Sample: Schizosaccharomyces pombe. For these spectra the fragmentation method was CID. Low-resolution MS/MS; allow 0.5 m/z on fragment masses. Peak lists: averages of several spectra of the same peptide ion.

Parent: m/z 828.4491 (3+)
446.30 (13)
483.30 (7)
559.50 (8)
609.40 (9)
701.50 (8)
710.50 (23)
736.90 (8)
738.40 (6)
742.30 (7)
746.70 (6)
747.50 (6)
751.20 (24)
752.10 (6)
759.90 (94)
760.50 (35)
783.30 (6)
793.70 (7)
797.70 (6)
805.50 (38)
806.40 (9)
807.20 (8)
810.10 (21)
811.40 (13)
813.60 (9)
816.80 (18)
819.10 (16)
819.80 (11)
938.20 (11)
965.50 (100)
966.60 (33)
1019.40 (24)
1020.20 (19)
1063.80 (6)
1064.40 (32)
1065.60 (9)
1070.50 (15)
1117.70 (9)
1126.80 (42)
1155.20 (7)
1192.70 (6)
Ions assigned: 446.30 y4, 609.40 y5 +Y, 805.50 y7 +PV, 965.50 y8 +C[Carbamidomethyl], 483.30 y8++, 1064.40 y19++, 710.50 b13++, 759.90 b14++ +V, 938.20 b17++ +C[Carbamidomethyl]PV, 1019.40 b18++ +Y, 1070.50 b19++ +T, 1126.80 b20++ +L, 1155.20 b21++ +G, 738.40 y13-H2O++, 701.50 b13-H2O++, 1117.70 b20-H2O++, 806.40 y7 M+1, 966.60 y8 M+1
Best match: VEQPPKPTIITSQVC[Carbamidomethyl]PVYTLGR
How sure: 99%
Also possible: none
PTMs: carbamidomethylation on C15 | Molecular formula: C111H183N29O33S | Calculated monoisotopic mass: 2482.3254 Da | Bond coverage: 9 of 21 | Protein: Probable octanoyltransferase (SPAC4F10.05c, O36017) | Position in protein: 41-62 | Organism: Schizosaccharomyces pombe | Order not shown by the fragments: V1-Q3, P4-Q13, P16-V17